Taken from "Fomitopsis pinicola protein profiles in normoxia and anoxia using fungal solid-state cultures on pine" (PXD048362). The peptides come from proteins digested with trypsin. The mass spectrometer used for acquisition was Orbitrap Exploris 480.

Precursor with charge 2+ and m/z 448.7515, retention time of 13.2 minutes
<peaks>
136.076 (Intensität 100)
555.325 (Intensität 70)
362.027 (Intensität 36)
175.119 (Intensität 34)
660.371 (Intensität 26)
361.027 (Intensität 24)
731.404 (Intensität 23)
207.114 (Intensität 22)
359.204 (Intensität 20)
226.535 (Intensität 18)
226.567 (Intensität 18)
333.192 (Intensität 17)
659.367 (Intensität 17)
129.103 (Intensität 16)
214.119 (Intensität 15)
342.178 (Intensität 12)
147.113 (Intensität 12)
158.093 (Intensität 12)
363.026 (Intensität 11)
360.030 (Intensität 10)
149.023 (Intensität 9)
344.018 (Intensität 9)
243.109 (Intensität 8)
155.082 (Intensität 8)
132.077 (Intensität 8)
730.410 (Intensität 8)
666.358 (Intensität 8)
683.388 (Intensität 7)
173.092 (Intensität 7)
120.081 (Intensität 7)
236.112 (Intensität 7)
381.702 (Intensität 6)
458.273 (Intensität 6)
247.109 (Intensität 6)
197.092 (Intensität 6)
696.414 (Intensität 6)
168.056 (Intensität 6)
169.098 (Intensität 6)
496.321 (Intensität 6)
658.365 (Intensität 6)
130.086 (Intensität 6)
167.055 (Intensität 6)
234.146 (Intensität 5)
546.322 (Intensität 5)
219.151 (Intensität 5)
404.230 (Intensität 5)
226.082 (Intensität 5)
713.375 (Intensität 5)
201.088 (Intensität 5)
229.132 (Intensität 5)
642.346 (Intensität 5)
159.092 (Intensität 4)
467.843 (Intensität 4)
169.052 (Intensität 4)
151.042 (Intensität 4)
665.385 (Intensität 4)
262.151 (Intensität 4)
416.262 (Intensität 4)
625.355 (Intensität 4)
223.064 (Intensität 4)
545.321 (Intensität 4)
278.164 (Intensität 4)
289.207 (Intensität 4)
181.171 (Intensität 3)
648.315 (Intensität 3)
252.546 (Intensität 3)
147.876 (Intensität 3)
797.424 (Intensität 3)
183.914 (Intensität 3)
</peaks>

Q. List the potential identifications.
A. {"VNQPVPSR": 0.99}

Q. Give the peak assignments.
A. 555.325 y5+ | 175.119 y1+ | 359.204 y3+ | 333.192 y6-H2O++ | 214.119 b2+ | 342.178 b3+ | 158.093 y1-NH3+ | 666.358 y6-NH3+ | 683.388 y6+ | 458.273 y4+ | 197.092 b2-NH3+ | 262.151 y2+ | 278.164 y5++ | 797.424 y7+